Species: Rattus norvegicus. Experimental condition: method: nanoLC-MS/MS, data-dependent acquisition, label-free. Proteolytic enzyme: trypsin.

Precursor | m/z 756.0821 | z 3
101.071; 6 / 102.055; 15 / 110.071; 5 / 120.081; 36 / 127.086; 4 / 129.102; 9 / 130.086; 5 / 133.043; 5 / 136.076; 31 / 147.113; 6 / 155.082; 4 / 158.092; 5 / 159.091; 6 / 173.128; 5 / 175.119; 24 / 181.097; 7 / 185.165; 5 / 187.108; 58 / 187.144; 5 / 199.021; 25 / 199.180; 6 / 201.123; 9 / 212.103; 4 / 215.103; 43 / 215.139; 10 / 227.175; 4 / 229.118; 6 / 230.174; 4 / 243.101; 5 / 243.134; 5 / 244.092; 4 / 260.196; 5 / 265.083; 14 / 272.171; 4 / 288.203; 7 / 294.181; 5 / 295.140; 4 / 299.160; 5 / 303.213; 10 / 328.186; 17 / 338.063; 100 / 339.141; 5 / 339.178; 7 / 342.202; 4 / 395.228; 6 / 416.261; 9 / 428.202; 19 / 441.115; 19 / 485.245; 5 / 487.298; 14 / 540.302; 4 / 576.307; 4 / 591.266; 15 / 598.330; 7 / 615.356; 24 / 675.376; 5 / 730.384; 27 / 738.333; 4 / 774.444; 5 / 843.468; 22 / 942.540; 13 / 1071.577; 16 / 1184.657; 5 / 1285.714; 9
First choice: DVILDNPTLTLEVLDQAQLR [near certain]
Mods: none; Calculated mass: 2265.2216 Da; Error: +1.3 ppm; Species: Rattus norvegicus; Measured neutral mass: 2265.224 Da; Residues the ladder does not order: D1-V2, L4-L9
Marked peaks:
101.071,imm(Q)
102.055,imm(E)
158.092,y(1)-NH3+
175.119,y(1)+
187.108,a(2)+
215.103,b(2)+
288.203,y(2)+
328.186,b(3)+
342.202,internal ILD
416.261,y(3)+
487.298,y(4)+
598.330,y(5)-NH3+
615.356,y(5)+
730.384,y(6)+
843.468,y(7)+
942.540,y(8)+
1071.577,y(9)+
1184.657,y(10)+
1285.714,y(11)+